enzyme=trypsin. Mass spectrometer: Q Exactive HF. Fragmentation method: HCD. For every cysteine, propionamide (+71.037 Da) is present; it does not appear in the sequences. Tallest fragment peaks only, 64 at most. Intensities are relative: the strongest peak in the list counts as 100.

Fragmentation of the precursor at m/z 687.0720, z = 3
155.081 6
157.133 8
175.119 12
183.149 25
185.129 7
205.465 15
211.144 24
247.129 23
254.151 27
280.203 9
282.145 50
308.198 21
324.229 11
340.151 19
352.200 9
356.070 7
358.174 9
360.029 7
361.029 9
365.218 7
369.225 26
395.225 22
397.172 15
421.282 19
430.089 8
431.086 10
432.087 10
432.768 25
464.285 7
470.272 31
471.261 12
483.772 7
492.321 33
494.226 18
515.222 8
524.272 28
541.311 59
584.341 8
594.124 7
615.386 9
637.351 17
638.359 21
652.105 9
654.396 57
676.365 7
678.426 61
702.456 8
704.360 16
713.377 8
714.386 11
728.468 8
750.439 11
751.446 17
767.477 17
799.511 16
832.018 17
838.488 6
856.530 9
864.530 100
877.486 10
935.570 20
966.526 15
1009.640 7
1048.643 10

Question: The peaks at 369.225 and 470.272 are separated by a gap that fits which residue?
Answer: A gap of 101.047 fits threonine (T), residue mass 101.048.

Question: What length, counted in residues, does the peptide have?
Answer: Residues: 20.

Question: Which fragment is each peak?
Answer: 155.08 -> internal-GP, 157.13 -> internal-LA-CO, 175.12 -> y1, 183.15 -> internal-PL-CO, 185.13 -> internal-LA, 211.14 -> internal-PL, 254.15 -> internal-VGP, 308.20 -> internal-PPL, 324.23 -> internal-PLL, 340.15 -> b3, 352.20 -> y3-NH3, 365.22 -> internal-GPPL, 369.23 -> y3, 397.17 -> b4, 421.28 -> internal-LPPL, 432.77 -> y8^2+, 470.27 -> y4, 492.32 -> internal-PPLLA, 494.23 -> b5, 541.31 -> y5, 615.39 -> internal-PPLPPL, 654.40 -> y6, 676.37 -> a7, 678.43 -> y13^2+, 704.36 -> b7, 767.48 -> y7, 832.02 -> y16^2+, 864.53 -> y8, 935.57 -> y9, 1048.64 -> y10

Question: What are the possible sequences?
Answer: (pyro)-QEVGPPLPPLLAPLIATPPR, 99%

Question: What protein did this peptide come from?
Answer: Little elongation complex subunit 1 (ICE1, Q9Y2F5), residues 1626 to 1645.

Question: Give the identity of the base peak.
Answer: mz=864.530; ion=y8; description=the last 8 residues (PLIATPPR), charge 1+

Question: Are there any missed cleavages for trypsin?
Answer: It has none.

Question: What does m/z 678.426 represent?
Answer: It is y13^2+ at m/z 678.426: the last 13 residues (PPLLAPLIATPPR), charge 2+.